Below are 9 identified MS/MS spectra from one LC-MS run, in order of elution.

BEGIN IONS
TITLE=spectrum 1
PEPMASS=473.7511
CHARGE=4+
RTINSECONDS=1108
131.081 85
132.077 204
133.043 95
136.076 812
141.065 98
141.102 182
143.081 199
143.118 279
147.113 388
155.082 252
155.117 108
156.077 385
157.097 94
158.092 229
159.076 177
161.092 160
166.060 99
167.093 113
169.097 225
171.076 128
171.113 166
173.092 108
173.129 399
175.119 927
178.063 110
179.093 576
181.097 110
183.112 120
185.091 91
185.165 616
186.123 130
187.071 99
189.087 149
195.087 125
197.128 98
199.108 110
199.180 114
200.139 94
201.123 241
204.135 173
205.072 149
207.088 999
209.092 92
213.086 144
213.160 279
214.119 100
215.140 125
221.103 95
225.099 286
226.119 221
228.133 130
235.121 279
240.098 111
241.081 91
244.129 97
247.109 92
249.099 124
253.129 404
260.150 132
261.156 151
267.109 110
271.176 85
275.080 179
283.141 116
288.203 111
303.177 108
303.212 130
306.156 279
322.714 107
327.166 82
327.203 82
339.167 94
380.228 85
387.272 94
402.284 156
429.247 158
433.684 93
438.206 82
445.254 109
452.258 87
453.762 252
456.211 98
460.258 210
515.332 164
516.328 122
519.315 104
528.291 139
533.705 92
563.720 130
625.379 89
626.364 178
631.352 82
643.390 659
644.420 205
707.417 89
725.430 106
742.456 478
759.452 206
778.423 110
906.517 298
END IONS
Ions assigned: y(1) +K (147.113), y(2) +R (303.212), y(3) +V (402.284), y(5) +NK (644.420), y(5)^2 (322.714), y(6) +D (759.452), y(6)^2 (380.228), y(7) +F (906.517), y(7)^2 (453.762), b(2) +IV (213.160), b(3) +N (327.203), a(2) (185.165), immonium C(cam) (133.043)
Top candidate: IVNC[Carbamidomethyl]QGNTVFDNKVRK, 99%
Elemental formula: C80H134N26O25S | Intensity explained: 15% | Cleavages seen: 8 of 15 | Order not fixed by the main ion series: I1-V2, C4-V9, N12-K13

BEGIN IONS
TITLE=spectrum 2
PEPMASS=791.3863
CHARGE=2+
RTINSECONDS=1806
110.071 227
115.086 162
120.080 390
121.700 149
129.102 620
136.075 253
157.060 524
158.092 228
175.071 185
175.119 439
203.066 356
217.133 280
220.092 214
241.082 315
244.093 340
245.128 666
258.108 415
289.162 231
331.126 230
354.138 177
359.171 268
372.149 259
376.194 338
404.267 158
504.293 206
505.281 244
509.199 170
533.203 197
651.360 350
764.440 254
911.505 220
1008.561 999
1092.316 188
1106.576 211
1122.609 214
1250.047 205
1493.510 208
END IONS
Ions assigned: y(1) +R (175.119), y(2) +N (289.162), y(3) +S (376.194), y(4) +K (504.293), y(5) +F (651.360), y(6) +I (764.440), y(7) +F (911.505), y(8) +P (1008.561), y(9) +N (1122.609), b(2) +SD (203.066), b(3) +Q (331.126), y(1)-NH3 (158.092), y(3)-NH3 (359.171), a(2) (175.071), int(PF-CO) (217.133), int(DQ) (244.093), int(PF) (245.128), int(QE) (258.108), int(QEN-H2O) (354.138), int(QEN) (372.149), int(PFIF) (505.281), immonium F (120.080)
Top candidate: SDQENPFIFKSNR, 99%
Elemental formula: C69H104N20O23 | Intensity explained: 66% | Cleavages seen: 11 of 12 | Order not fixed by the main ion series: S1-D2

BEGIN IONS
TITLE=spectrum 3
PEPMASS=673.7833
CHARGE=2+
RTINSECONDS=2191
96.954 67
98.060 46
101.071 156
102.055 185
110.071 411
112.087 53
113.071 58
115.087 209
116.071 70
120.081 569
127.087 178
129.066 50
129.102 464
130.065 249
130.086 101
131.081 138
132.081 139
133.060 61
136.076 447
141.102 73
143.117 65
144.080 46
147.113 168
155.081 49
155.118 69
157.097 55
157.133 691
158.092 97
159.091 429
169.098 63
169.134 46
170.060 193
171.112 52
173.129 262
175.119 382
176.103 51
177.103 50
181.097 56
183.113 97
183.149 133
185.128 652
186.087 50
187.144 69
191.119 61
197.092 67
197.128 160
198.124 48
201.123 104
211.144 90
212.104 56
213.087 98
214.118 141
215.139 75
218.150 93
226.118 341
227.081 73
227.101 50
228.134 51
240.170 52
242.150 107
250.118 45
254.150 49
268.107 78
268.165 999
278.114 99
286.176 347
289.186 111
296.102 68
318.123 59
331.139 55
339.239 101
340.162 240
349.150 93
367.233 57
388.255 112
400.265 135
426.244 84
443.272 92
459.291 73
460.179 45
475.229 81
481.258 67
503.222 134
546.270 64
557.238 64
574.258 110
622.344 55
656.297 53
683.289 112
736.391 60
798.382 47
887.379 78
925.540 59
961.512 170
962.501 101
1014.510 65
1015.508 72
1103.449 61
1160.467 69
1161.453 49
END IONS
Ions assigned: y(1) +R (175.119), y(5) (683.289), y(7) +GF (887.379), y(9) +SE (1103.449), y(10) +G (1160.467), b(3) +WGS (331.139), b(4) +E (460.179), y(1)-NH3 (158.092), y(2)-NH3 (318.123), immonium Q (101.071), immonium E (102.055), immonium R-NH3 (112.087), immonium F (120.081), immonium Y (136.076), immonium W (159.091)
Top candidate: WGSEGFGQYC[Carbamidomethyl]R, 99%
Elemental formula: C59H79N17O18S | Intensity explained: 20% | Cleavages seen: 6 of 10 | Order not fixed by the main ion series: G5-F6, G7-C10

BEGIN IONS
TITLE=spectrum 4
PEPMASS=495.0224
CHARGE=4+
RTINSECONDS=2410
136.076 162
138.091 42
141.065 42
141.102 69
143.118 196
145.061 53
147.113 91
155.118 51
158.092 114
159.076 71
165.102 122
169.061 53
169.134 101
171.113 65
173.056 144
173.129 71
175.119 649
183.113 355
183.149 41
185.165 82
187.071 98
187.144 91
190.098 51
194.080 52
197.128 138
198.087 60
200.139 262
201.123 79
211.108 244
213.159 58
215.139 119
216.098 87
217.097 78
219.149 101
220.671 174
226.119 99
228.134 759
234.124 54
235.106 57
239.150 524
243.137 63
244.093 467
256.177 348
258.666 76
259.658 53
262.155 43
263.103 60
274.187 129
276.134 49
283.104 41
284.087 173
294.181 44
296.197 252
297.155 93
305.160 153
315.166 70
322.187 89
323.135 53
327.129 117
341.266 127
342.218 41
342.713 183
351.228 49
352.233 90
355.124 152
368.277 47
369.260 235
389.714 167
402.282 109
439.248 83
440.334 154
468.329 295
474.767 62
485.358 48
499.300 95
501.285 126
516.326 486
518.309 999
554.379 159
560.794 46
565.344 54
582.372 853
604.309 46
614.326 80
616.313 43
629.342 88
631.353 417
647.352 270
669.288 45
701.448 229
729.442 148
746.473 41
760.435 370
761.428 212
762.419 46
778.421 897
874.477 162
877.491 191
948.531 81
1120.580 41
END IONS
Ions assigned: y(1) +R (175.119), y(2) +V (274.187), y(3) +K (402.282), y(4) +N (516.326), y(4)^2 (258.666), y(5) +D (631.353), y(6) +F (778.421), y(6)^2 (389.714), y(7) +V (877.491), y(7)^2 (439.248), y(8) +A (948.531), y(8)^2 (474.767), y(10) +GD (1120.580), y(10)^2 (560.794), b(2) +VR (256.177), b(3) +I (369.260), b(4) +V (468.329), b(5) +N (582.372), b(6) +F (729.442), y(1)-NH3 (158.092), y(4)-NH3 (499.300), y(5)-NH3 (614.326), y(11)-NH3^2 (616.313), b(2)-NH3 (239.150), b(3)-NH3 (352.233), b(5)-NH3 (565.344), a(3) (341.266), a(4) (440.334), a(5) (554.379), a(6) (701.448), int(GDA) (244.093)
Top candidate: VRIVNFQGDAVFDNKVR, 99%
Elemental formula: C88H141N27O25 | Intensity explained: 46% | Cleavages seen: 14 of 16 | Order not fixed by the main ion series: V1-R2, G8-D9
Probably co-isolated: LNIEPVFR, charge 2, m/z 494.29; its peaks: b(2) (228.134), y(2) (322.187), y(4) (518.309), y(5) (647.352), y(6) (760.435), y(7) (874.477)

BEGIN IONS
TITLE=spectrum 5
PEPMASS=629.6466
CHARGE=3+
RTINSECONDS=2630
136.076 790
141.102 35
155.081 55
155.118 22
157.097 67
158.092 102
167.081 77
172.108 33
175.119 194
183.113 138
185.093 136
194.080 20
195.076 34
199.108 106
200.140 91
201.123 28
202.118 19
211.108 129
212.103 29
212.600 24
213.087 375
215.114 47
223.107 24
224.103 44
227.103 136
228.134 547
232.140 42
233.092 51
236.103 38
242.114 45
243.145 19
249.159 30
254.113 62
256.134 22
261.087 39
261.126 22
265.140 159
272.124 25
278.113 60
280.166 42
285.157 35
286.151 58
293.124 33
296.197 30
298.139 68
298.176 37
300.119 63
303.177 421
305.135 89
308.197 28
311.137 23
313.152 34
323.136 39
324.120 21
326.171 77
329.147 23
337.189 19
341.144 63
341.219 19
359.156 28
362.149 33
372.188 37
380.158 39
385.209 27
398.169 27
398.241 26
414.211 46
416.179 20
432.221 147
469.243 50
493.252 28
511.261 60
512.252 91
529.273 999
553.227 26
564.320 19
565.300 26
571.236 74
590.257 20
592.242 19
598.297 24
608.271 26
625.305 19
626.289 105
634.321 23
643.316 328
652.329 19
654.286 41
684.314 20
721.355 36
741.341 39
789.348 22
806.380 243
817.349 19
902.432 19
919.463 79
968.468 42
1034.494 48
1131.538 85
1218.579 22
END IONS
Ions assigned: y(1) +R (175.119), y(2) +G (232.140), y(3) +A (303.177), y(4) +E (432.221), y(5) +P (529.273), y(5)^2 (265.140), y(6) +N (643.316), y(7) +Y (806.380), y(8) +I (919.463), y(9) +D (1034.494), y(10) +P (1131.538), y(11) +S (1218.579), b(2) +LN (228.134), b(3) +I (341.219), b(4) +G (398.241), b(10) (968.468), y(1)-NH3 (158.092), y(2)-NH3 (215.114), y(3)-NH3 (286.151), y(4)-H2O (414.211), y(5)-H2O (511.261), y(5)-NH3 (512.252), y(5)-H2O^2 (256.134), y(6)-H2O (625.305), y(6)-NH3 (626.289), y(7)-NH3 (789.348), y(8)-NH3 (902.432), b(2)-NH3 (211.108), b(6)-H2O (564.320), b(6)-NH3 (565.300), b(7)-NH3 (652.329), a(2) (200.140), int(GP) (155.081), int(PS-CO) (157.097), int(PS-H2O) (167.081), int(PS) (185.093), int(PE-CO) (199.108), int(NP) (212.103), int(PD) (213.087), int(GPS-H2O) (224.103), int(PE) (227.103), int(GPS) (242.114), int(PSS-H2O) (254.113), int(PSS) (272.124), int(YN) (278.113), int(NIG) (285.157), int(PEA) (298.139), int(SPD) (300.119), int(NPE-H2O) (323.136), int(PDI) (326.171), int(GPSS) (329.147), int(NPE) (341.144), int(PSSS) (359.156), int(PSSSPD) (571.236), immonium Y (136.076)
Top candidate: LNIGPSSSPDIYNPEAGR, 99%
Elemental formula: C81H127N23O29 | Intensity explained: 82% | Cleavages seen: 14 of 17 | Order not fixed by the main ion series: L1-N2, P5-S7

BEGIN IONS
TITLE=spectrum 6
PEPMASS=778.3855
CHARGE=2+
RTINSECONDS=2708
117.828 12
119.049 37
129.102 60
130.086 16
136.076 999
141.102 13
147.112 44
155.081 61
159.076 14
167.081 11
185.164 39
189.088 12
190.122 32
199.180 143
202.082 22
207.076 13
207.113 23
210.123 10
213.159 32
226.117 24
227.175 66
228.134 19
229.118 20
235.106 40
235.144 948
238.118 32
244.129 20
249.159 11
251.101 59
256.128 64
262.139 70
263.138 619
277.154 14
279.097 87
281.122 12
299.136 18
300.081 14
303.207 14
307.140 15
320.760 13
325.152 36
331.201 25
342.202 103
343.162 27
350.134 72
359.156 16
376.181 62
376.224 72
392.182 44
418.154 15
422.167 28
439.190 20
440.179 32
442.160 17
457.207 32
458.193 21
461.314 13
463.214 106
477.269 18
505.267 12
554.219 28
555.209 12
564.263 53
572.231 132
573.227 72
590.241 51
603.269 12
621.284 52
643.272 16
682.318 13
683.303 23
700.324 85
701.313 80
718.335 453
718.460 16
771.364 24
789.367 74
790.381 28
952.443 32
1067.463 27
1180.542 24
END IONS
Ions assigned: y(1) +K (147.112), y(2) +D (262.139), y(3) +N (376.181), y(4) +S (463.214), y(5) +T (564.263), y(6) +G (621.284), y(7) +P (718.335), y(8) +A (789.367), y(9) +Y (952.443), y(10) +D (1067.463), y(11) +L (1180.542), b(2) +YV (263.138), b(3) +L (376.224), y(1)-H2O (129.102), y(1)-NH3 (130.086), y(2)-H2O (244.129), y(3)-NH3 (359.156), y(6)-H2O (603.269), y(7)-H2O (700.324), y(7)-NH3 (701.313), y(8)-H2O (771.364), a(2) (235.144), int(PG) (155.081), int(GT) (159.076), int(VL-CO) (185.164), int(TS) (189.088), int(LL-CO) (199.180), int(SN) (202.082), int(YA-CO) (207.113), int(VL) (213.159), int(APG) (226.117), int(LL) (227.175), int(LD) (229.118), int(YA) (235.106), int(PGT-H2O) (238.118), int(DY-CO) (251.101), int(PGT) (256.128), int(DY) (279.097), int(LLD) (342.202), int(PGTS) (343.162), int(DYA) (350.134), int(LDY) (392.182), int(TSND) (418.154), int(LLDY) (505.267), int(PGTSND) (572.231), immonium Y (136.076)
Top candidate: YVLLDYAPGTSNDK, 99%
Elemental formula: C70H106N16O24 | Intensity explained: 87% | Cleavages seen: 12 of 13 | Order not fixed by the main ion series: Y1-V2

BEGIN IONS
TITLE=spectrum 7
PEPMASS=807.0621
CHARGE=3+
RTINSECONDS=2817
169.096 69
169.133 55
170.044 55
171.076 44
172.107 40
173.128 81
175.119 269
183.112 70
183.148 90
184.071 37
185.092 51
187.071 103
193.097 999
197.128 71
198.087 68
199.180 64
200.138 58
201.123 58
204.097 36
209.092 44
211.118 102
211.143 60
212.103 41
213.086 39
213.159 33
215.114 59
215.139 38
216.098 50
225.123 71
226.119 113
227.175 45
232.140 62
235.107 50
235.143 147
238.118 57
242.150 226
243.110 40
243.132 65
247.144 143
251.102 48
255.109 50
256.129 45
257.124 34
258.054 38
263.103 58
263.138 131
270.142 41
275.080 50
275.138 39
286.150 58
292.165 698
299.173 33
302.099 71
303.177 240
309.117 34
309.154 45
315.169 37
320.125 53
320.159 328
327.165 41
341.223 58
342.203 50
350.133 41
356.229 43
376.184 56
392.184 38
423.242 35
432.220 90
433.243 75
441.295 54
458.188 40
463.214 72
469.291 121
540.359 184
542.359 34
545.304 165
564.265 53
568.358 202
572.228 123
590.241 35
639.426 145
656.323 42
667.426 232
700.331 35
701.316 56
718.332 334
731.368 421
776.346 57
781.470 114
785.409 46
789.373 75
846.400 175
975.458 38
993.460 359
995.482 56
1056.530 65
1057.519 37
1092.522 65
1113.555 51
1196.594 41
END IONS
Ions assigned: y(1) +R (175.119), y(2) +G (232.140), y(3) +A (303.177), y(4) +E (432.220), y(5) +L (545.304), y(7) +GE (731.368), y(8) +D (846.400), y(9) +F (993.460), y(10) +V (1092.522), b(3) +ARL (341.223), b(4) +Q (469.291), b(4)^2 (235.143), b(5) +V (568.358), b(6) +V (667.426), b(7) +N (781.470), y(2)-NH3 (215.114), y(3)-NH3 (286.150), y(9)-H2O (975.458), b(2)-NH3 (211.118), a(4) (441.295), a(5) (540.359), a(6) (639.426), int(DGE) (302.099), int(FDG) (320.125)
Top candidate: ARLQVVNC[Carbamidomethyl]NGNTVFDGELEAGR, 99%
Elemental formula: C100H163N33O35S | Intensity explained: 35% | Cleavages seen: 14 of 21 | Order not fixed by the main ion series: A1-L3, C8-T12, G16-E17

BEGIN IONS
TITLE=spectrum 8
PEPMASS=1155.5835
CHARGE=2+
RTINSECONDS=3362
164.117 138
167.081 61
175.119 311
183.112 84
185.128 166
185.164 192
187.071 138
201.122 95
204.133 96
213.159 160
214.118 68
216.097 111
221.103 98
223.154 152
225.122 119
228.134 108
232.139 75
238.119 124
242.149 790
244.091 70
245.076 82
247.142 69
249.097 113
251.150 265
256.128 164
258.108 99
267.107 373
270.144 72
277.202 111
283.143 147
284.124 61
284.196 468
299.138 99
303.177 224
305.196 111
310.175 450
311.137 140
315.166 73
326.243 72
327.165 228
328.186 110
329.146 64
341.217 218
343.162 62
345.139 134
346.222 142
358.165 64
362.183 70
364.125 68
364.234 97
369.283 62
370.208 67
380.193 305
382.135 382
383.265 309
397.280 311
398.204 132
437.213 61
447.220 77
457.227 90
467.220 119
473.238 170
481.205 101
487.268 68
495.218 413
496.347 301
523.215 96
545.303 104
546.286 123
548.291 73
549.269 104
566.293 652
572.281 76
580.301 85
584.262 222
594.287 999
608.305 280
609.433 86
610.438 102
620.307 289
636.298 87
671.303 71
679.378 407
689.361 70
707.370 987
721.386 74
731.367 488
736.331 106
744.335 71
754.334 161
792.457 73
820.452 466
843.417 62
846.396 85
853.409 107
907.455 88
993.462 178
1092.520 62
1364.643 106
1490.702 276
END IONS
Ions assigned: y(2) +YK (310.175), y(3) +Y (473.238), y(4) +F (620.307), y(7) +STV (907.455), y(14) (1490.702), b(2) +VI (213.159), b(3) +D (328.186), b(4) +E (457.227), b(5) +H (594.287), b(6) +L (707.370), b(7) +I (820.452), b(6)-H2O (689.361), a(2) (185.164), a(5) (566.293), a(6) (679.378), a(7) (792.457), int(AAA) (214.118), int(PSA-H2O) (238.119), int(PSA) (256.128), int(AGE) (258.108), int(PSAA) (327.165), int(AAGE) (329.146), int(AGES) (345.139), int(EHL-H2O) (362.183), int(DEH-H2O) (364.125), int(HLI) (364.234), int(EHL) (380.193), int(DEH) (382.135), int(PSAAA) (398.204), int(IDEH) (495.218)
Top candidate: VIDEHLIPSAAAGESTVFYYK, 99%
Elemental formula: C107H160N24O33 | Intensity explained: 44% | Cleavages seen: 10 of 20 | Order not fixed by the main ion series: V1-I2, P8-E14, S15-V17, Y20-K21

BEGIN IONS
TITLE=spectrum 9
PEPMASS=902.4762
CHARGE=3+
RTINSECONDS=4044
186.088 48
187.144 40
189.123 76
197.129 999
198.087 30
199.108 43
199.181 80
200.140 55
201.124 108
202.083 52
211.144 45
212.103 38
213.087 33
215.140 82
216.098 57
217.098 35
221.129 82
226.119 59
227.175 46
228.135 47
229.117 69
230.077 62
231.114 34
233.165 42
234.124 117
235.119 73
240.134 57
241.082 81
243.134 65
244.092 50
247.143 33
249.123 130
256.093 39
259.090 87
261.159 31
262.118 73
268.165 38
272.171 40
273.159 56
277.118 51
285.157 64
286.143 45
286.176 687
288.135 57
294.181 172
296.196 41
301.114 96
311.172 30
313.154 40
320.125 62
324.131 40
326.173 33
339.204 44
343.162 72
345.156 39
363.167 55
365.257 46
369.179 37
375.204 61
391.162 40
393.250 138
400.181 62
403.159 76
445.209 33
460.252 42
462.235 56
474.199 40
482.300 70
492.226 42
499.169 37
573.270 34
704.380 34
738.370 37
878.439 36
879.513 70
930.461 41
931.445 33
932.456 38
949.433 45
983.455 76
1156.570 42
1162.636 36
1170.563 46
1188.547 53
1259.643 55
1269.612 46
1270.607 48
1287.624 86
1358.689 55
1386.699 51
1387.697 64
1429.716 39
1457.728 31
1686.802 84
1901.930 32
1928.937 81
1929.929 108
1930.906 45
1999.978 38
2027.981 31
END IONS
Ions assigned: y(2) +VA (189.123), y(3) +P (286.176), y(5) +PV (482.300), b(2) +EE (259.090), b(7) (949.433), b(10) +PAA (1188.547), b(11) +V (1287.624), b(12) +V (1386.699), b(13) +A (1457.728), b(15) +ND (1686.802), b(17) +IE (1928.937), b(18) +V (2027.981), y(3)-H2O (268.165), b(2)-H2O (241.082), b(4)-H2O (499.169), b(10)-H2O (1170.563), b(11)-H2O (1269.612), b(11)-NH3 (1270.607), a(12) (1358.689), int(PAA) (240.134), int(VAN) (285.157), int(PVP) (294.181), int(VPV) (296.196), int(AND) (301.114), int(EVP) (326.173), int(PAAV) (339.204), int(NDI) (343.162), int(VPVP) (393.250), int(VAND) (400.181), b(12) M+1 (1387.697), b(17) M+1 (1929.929)
Top candidate: EEEEYIRPAAVVANDIEVPVPVPVA, 99%
Elemental formula: C122H193N29O40 | Intensity explained: 38% | Cleavages seen: 12 of 24 | Order not fixed by the main ion series: E3-R7, P8-A10, N14-D15, I16-E17, P19-V20, P21-V22, V24-A25

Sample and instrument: Proteins were cut into peptides with trypsin. Fragmentation technique: HCD.